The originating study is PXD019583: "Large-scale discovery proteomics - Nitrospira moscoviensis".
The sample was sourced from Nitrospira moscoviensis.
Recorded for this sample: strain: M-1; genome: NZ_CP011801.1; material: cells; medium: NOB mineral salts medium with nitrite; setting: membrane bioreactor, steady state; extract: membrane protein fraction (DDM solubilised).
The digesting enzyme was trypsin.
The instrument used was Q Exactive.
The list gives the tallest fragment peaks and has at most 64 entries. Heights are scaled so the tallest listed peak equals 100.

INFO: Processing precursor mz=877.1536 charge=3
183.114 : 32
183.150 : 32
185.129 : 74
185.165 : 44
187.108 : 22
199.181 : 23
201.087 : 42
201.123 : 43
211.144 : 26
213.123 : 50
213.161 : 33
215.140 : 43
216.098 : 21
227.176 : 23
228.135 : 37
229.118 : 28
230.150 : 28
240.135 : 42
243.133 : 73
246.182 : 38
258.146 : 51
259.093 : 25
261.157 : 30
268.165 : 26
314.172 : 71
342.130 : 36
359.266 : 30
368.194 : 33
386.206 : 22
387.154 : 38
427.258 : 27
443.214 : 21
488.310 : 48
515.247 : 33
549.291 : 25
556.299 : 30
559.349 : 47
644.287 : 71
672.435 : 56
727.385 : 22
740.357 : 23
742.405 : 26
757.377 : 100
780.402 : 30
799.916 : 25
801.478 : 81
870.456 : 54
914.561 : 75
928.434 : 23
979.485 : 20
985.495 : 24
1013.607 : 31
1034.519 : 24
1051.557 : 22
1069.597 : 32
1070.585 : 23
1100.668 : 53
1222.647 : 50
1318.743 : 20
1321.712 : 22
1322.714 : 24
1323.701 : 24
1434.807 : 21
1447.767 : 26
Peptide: [+57.0215]-LSQEELIKAIESMSVLELAELVK
How sure: 75%
Precursor neutral mass: 2628.439 Da
Interpreted peaks: AI internal at 185.13, VL-CO internal at 185.17, SV internal at 187.11, LI-CO internal at 199.18, AE internal at 201.09, VL internal at 213.16, EL-CO internal at 215.14, SQ internal at 216.10, LI internal at 227.18, a2 at 230.15, b2-H2O at 240.14, EL internal at 243.13, y2 at 246.18, b2 at 258.15, EE internal at 259.09, AIE internal at 314.17, y3 at 359.27, b3-H2O at 368.19, b3 at 386.21, QEE internal at 387.15, LELA internal at 427.26, ELAE internal at 443.21, y4 at 488.31, b4 at 515.25, y5 at 559.35, b5 at 644.29, y6 at 672.44, b6-NH3 at 740.36, b6 at 757.38, b14-H2O++ at 799.92, y7 at 801.48, b7 at 870.46, y8 at 914.56, b9 at 1069.60, y10 at 1100.67, y12 at 1318.74, y13 at 1447.77